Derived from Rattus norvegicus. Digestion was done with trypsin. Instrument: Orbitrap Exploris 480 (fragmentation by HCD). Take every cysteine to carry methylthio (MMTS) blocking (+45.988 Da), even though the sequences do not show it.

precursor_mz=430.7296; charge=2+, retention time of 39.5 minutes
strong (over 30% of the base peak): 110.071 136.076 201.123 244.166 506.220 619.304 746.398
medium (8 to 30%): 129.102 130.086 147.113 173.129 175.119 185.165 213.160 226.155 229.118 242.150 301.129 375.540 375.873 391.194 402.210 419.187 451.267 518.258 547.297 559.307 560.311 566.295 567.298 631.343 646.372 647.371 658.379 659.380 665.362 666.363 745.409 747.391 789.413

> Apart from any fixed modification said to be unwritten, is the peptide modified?
No, none to report.

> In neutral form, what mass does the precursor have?
Evaluating 2 × (m/z − 1.00728) gives 859.445 Da.

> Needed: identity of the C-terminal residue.
The residue is arginine (R).

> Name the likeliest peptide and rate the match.
AGLLDTDR
Confidence in the match: secure, 99%

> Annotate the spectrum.
- 175.119: y1
- 391.194: y3
- 506.220: y4
- 619.304: y5
- 789.413: y7
- 242.150: b3

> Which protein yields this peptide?
Macrophage scavenger receptor 1 (Msr1, D3ZDS2), residues 166 to 173; it is shared, with other genes numbering 1.

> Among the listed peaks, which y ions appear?
y1, y3, y4, y5 and y7.